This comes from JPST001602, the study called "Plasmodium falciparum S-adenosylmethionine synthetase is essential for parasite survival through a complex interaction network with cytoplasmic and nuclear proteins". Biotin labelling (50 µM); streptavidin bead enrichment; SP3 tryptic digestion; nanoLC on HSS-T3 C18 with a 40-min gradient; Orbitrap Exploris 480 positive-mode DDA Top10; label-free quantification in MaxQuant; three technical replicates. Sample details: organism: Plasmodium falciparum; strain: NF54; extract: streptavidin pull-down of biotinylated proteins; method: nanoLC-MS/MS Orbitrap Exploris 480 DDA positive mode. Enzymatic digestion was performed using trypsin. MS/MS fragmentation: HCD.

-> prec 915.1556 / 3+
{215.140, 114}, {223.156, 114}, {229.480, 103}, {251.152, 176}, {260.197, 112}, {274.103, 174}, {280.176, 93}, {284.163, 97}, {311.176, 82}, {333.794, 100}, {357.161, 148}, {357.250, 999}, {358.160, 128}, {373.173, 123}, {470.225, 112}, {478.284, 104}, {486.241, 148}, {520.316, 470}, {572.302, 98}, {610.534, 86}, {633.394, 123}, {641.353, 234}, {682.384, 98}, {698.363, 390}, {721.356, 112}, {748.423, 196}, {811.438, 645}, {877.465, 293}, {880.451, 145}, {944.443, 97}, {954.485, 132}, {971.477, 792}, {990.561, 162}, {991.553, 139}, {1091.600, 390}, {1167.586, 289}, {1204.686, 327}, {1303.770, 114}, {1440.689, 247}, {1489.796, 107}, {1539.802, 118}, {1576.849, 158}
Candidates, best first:
#1 HIINYGIC(+57.02)PVSGEVLTLEDLYPIK (0.99)
Elemental formula: C126H199N29O37S; Calculated monoisotopic mass: 2742.4302 Da; Intensity explained: 84%; Backbone bonds with an ion: 18 of 23; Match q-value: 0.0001; Measured neutral mass: 2742.445 Da; Order not shown by the fragments: H1-I2, I3-N4, P9-V10, G12-E13, I23-K24
Annotated peaks: 215.140 is LT internal, 223.156 is a2, 251.152 is b2, 260.197 is y2, 274.103 is SGE internal, 284.163 is PVS internal, 357.161 is C(+57.02)PV internal, 357.250 is y3, 358.160 is LED internal, 373.173 is VSGE internal, 470.225 is PVSGE internal, 478.284 is b4, 486.241 is b8++, 520.316 is y4, 633.394 is y5, 641.353 is b5, 698.363 is b6, 748.423 is y6, 811.438 is b7, 877.465 is y7, 971.477 is b8, 990.561 is y8, 1091.600 is y9, 1167.586 is b10, 1204.686 is y10, 1303.770 is y11, 1440.689 is b13, 1489.796 is y13, 1576.849 is y14